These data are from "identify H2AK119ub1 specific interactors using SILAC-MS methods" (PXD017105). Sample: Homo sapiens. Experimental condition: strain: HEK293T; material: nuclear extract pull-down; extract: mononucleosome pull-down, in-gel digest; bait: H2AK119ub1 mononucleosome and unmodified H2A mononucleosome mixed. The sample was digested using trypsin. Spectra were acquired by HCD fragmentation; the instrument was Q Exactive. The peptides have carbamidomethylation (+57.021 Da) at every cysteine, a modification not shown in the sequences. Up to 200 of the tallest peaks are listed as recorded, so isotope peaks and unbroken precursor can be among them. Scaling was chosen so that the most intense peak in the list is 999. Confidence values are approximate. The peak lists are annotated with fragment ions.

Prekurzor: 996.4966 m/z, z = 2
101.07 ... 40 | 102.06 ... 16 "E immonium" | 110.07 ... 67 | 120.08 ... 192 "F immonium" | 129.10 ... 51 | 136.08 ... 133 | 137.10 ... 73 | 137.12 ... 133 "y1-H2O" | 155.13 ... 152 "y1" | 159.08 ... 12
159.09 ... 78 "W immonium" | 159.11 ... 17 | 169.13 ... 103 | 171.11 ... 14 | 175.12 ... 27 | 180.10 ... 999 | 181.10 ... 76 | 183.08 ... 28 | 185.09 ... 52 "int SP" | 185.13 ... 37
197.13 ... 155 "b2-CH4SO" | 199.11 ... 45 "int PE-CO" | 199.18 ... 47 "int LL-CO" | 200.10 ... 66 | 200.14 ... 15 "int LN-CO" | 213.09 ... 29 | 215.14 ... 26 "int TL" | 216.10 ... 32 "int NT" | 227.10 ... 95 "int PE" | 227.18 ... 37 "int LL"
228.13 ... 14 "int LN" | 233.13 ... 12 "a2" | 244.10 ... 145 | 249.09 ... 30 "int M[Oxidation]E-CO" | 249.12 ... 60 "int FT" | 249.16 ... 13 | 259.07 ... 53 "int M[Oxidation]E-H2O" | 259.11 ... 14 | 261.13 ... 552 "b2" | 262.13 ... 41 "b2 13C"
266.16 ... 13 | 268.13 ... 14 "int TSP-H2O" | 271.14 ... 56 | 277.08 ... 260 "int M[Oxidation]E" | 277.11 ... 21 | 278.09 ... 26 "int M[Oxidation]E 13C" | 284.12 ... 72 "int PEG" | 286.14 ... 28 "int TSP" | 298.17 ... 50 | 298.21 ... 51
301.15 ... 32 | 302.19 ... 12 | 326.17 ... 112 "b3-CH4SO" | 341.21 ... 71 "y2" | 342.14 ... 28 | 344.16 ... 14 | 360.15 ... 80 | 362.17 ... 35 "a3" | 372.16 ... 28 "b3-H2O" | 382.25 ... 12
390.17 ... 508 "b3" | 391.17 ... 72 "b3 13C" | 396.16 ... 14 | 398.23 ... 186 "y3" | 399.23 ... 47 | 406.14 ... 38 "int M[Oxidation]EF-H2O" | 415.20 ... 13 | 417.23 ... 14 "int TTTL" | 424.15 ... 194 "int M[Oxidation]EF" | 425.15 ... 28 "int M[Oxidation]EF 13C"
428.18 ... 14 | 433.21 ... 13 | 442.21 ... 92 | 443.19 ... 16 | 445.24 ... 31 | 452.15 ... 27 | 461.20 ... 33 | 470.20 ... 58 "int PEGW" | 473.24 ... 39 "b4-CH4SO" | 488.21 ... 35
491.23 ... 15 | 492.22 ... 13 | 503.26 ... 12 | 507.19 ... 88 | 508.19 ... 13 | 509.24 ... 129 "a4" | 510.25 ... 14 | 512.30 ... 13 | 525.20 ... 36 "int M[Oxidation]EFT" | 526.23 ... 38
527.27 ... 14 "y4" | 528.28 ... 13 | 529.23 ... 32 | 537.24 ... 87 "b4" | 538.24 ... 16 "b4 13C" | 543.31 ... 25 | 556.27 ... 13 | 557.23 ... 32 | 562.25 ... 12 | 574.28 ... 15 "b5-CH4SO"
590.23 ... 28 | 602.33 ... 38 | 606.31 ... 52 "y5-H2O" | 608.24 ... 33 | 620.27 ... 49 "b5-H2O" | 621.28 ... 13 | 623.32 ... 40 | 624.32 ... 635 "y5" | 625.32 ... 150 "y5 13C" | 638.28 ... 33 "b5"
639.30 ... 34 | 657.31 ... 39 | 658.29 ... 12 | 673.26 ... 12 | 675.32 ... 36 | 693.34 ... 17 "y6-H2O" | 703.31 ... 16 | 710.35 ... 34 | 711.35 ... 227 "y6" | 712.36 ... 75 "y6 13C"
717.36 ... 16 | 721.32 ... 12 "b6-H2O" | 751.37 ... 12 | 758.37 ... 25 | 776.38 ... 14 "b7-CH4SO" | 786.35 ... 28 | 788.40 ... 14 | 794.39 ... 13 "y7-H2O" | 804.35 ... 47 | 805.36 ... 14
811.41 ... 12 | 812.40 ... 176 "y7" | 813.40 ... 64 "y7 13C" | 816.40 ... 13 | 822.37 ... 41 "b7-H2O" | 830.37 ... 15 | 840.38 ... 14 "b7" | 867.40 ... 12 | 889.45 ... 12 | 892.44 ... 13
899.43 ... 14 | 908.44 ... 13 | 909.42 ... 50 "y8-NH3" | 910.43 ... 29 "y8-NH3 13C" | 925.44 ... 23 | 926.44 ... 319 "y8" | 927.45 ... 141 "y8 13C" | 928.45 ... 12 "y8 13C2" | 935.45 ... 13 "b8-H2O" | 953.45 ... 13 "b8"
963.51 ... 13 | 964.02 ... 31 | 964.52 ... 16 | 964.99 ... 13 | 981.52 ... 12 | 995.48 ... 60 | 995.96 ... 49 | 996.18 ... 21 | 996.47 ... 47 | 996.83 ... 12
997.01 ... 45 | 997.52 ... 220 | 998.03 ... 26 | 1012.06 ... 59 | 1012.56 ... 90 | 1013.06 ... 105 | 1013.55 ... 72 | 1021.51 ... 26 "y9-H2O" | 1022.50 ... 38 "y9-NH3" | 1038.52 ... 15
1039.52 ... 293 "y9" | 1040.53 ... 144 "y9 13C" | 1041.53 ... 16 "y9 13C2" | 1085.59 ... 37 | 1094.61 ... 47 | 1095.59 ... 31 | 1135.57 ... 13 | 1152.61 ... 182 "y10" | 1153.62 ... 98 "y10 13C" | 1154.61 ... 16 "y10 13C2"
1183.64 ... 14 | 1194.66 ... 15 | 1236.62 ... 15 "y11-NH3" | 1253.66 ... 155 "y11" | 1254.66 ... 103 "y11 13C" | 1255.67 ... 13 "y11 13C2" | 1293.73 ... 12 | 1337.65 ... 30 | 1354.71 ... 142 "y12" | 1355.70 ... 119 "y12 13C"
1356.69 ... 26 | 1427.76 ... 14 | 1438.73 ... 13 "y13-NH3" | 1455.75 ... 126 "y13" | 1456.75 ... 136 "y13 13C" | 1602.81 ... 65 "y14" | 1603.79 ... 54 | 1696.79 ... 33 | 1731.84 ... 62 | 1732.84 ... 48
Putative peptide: IM[Oxidation]EFTTTLLNTSPEGWK[Label:13C(6)15N(2)]
Chance of being right: 99%
Molecular formula: C83[13C]6H138N18[15N]2O29S
Theoretical neutral mass: 1990.9801 Da
Intensity explained: 61%
Precursor neutral mass: 1990.979 Da